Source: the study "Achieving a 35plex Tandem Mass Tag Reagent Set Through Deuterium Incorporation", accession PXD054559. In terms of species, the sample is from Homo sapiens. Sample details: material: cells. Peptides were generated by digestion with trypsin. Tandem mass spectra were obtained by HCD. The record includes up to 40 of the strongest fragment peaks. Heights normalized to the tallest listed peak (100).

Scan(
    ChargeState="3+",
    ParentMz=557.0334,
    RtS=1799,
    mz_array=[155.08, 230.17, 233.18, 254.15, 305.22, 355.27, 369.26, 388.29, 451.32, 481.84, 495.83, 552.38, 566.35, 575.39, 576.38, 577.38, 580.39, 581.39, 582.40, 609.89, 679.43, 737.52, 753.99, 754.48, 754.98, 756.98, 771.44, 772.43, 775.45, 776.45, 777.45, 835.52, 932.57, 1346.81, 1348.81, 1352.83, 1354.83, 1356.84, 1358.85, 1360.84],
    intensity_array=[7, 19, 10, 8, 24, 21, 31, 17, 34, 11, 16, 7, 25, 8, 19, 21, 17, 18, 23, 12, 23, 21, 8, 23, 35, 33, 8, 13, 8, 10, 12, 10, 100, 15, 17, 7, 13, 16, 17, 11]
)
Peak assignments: int PGV at 254.15, intact tag at 305.22, b1++ at 369.26, y1 at 451.32, b4++ at 495.83, b5++ at 552.38, y2 at 566.35, b6++ at 609.89, y3 at 679.43, b1 at 737.52, y5 at 835.52, y6 at 932.57
Top hit: [+304.2071]-K[+304.2071]PGVIDK[+304.2071]
Certainty: 0.99
Calculated monoisotopic mass: 1668.0756 Da | Matched intensity: 42% | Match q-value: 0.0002 | Organism: Homo sapiens | Observed mass: 1668.078 Da